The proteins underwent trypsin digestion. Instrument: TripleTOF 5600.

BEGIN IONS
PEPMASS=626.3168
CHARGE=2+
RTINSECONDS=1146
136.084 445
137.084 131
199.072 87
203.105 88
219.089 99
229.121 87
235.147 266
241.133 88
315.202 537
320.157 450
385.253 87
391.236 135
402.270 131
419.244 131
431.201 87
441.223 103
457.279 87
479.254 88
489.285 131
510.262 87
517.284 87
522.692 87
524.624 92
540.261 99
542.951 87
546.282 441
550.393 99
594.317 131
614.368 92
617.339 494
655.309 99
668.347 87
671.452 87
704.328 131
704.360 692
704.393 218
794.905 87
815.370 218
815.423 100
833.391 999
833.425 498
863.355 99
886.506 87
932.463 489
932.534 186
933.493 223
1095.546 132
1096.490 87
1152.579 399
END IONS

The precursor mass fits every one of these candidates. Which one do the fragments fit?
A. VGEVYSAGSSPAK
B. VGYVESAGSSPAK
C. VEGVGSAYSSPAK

Best fit: B
Matched ions (b and y): 7 for A, 11 for B and 4 for C.

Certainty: 99%
Ions assigned:
* 229.12 = VE internal
* 315.20 = y3
* 320.16 = b3
* 391.24 = a4
* 419.24 = b4
* 489.29 = y5
* 546.28 = y6
* 617.34 = y7
* 704.36 = y8
* 815.37 = y9-H2O
* 833.39 = y9
* 932.46 = y10
* 1095.55 = y11
* 1152.58 = y12